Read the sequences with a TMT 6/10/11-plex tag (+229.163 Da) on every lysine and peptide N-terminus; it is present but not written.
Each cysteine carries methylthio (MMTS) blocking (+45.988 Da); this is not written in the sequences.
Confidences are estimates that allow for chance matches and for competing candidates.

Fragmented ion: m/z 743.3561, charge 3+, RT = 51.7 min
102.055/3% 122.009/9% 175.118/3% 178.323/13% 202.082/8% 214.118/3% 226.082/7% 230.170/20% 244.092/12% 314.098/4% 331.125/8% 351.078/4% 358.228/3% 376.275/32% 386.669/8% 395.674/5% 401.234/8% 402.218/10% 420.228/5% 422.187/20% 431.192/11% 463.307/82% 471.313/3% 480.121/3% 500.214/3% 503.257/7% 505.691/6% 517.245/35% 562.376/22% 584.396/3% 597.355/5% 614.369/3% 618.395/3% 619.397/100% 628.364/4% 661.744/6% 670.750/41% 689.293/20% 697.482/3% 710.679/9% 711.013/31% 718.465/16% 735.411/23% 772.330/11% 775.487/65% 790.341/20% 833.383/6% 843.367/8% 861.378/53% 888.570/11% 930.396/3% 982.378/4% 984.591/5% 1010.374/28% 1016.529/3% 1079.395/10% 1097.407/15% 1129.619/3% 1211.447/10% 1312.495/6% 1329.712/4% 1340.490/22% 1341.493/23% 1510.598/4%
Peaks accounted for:
m/z 376.275: y1 +K
m/z 463.307: y2 +S
m/z 562.376: y3 +V
m/z 619.397: y4 +G
m/z 718.465: y5 +V
m/z 775.487: y6 +G
m/z 888.570: y7 +I
m/z 402.218: b2 +GD
m/z 517.245: b3 +N(deam)
m/z 689.293: b5 +GD
m/z 790.341: b6 +T
m/z 861.378: b7 +A
m/z 1010.374: b8 +C
m/z 1097.407: b9 +S
m/z 1211.447: b10 +N
m/z 1340.490: b11 +E
m/z 1510.598: b13 +IG
m/z 500.214: b3-NH3
m/z 772.330: b6-H2O
m/z 843.367: b7-H2O
m/z 1079.395: b9-H2O
m/z 833.383: a7
m/z 982.378: a8
m/z 1312.495: a11
m/z 202.082: int. SN
m/z 214.118: int. GVG
m/z 226.082: int. NE-H2O
m/z 244.092: int. NE
m/z 331.125: int. SNE
m/z 351.078: int. CSN
m/z 480.121: int. CSNE
m/z 102.055: E immonium
m/z 230.170: cleaved tag
m/z 1341.493: b11 13C
Rank 1: GDN(deam)GDTACSNEIGVGVSK
Match confidence: near certain, 99%
Intensity explained: 73%
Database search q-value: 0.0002
Source protein: Fibrillin-1 (Fbn1, Q61554)
Location: 1544-1561
Taxon: Mus musculus

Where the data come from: The sample was prepared from Mus musculus. Conditions of this sample: strain: C57BL/6J; material: quadriceps muscle; extract: TiO2 phosphopeptide enrichment (acetyl-lysine flow-through); sex: female; mixed groups: young, aged, aged + Corylin, pooled reference. Enzyme: trypsin. The mass spectrometer was Orbitrap Fusion Lumos.